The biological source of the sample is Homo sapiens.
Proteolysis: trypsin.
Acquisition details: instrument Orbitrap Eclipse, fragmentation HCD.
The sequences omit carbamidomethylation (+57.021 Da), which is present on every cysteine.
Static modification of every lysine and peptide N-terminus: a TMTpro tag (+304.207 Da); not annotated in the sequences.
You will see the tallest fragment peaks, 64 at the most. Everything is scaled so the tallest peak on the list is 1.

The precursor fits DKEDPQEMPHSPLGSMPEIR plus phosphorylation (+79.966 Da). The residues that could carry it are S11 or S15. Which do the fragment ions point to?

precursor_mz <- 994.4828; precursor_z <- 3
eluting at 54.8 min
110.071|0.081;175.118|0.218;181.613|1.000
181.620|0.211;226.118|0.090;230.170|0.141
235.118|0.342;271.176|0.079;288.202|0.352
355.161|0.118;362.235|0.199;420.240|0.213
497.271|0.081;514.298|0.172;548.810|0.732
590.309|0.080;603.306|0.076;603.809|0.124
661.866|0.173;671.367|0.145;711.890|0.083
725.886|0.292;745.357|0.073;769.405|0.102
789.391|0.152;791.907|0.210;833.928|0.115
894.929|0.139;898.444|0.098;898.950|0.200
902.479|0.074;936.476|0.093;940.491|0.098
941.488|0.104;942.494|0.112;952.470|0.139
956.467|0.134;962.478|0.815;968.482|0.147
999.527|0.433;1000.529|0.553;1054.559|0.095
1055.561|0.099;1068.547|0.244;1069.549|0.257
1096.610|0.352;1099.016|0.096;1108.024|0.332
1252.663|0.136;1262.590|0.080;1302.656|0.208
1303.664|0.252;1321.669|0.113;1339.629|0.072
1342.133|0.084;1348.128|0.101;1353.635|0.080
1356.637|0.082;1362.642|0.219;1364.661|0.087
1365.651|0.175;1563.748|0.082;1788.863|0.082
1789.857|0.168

The modification is on S11: DKEDPQEMPHS(ph)PLGSMPEIR. The ion evidence from y7 at 789.391, y8 at 902.479 and y9 at 999.527 matches a modified S11 and not a modification on S15.

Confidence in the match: 0.99
Annotation: 175.118 [y1], 288.202 [y2], 514.298 [y4], 789.391 [y7], 902.479 [y8], 999.527 [y9], 420.240 [b1], 1096.610 [b4], 548.810 [b4(2+)], 725.886 [b7(2+)], 271.176 [y2-NH3], 497.271 [y4-NH3], 1068.547 [y10-H3PO4], 603.306 [y11-H3PO4(2+)], 1302.656 [y12-H3PO4], 355.161 [internal PQE], 110.071 [imm H], 1069.549 [y10-H3PO4+i], 1303.664 [y12-H3PO4+i]